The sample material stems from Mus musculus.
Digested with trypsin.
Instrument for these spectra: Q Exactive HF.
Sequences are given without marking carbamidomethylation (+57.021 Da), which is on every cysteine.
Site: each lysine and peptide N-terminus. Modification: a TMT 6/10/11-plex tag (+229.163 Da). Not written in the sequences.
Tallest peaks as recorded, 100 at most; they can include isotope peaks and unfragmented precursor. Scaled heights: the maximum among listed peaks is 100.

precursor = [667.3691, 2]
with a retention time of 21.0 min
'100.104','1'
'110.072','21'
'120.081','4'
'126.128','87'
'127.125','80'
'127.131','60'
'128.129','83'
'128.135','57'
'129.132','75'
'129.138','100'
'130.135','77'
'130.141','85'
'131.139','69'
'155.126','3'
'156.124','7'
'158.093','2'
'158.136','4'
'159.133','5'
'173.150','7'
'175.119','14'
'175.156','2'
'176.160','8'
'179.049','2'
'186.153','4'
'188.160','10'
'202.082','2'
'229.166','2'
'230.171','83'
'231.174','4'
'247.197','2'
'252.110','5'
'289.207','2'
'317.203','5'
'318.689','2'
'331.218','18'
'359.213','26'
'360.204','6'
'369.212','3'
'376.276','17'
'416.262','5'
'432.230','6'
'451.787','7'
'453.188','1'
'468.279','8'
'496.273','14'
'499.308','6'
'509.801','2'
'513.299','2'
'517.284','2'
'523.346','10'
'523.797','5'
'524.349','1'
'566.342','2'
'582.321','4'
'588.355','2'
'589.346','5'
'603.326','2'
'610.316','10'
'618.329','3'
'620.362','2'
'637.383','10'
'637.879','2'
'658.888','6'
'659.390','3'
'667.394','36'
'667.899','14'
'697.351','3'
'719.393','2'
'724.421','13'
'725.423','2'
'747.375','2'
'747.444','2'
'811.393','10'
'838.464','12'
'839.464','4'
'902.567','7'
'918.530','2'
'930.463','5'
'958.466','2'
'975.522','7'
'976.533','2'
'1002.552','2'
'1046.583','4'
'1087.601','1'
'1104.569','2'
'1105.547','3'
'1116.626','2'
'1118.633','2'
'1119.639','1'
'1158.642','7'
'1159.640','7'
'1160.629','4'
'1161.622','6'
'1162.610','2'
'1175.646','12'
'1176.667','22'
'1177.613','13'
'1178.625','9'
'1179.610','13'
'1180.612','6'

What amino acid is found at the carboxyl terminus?
Lysine (K)

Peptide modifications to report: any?
No modification to report.

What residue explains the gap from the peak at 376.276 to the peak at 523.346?
The spacing comes out at 147.070. That corresponds to phenylalanine (F), residue mass 147.068.

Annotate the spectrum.
m/z 376.276: y1
m/z 523.346: y2
m/z 637.383: y3
m/z 724.421: y4
m/z 838.464: y5
m/z 975.522: y6
m/z 359.213: b1
m/z 496.273: b2
m/z 610.316: b3
m/z 697.351: b4
m/z 811.393: b5
m/z 958.466: b6
m/z 620.362: y3-NH3
m/z 331.218: a1
m/z 468.279: a2
m/z 582.321: a3
m/z 930.463: a6
m/z 453.188: int(HNSN)
m/z 110.072: H immonium
m/z 120.081: F immonium
m/z 230.171: tag ion
m/z 126.128: reporter ion
m/z 127.125: reporter ion
m/z 127.131: reporter ion
m/z 128.129: reporter ion
m/z 128.135: reporter ion
m/z 129.132: reporter ion
m/z 129.138: reporter ion
m/z 130.135: reporter ion
m/z 130.141: reporter ion
m/z 131.139: reporter ion
m/z 231.174: tag ion iso1
m/z 524.349: y2 iso1
m/z 725.423: y4 iso1
m/z 839.464: y5 iso1
m/z 976.533: y6 iso1

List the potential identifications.
#1 EHNSNFK: secure

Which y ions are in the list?
y1, y2, y3, y4, y5 and y6.

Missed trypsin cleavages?
The peptide contains none.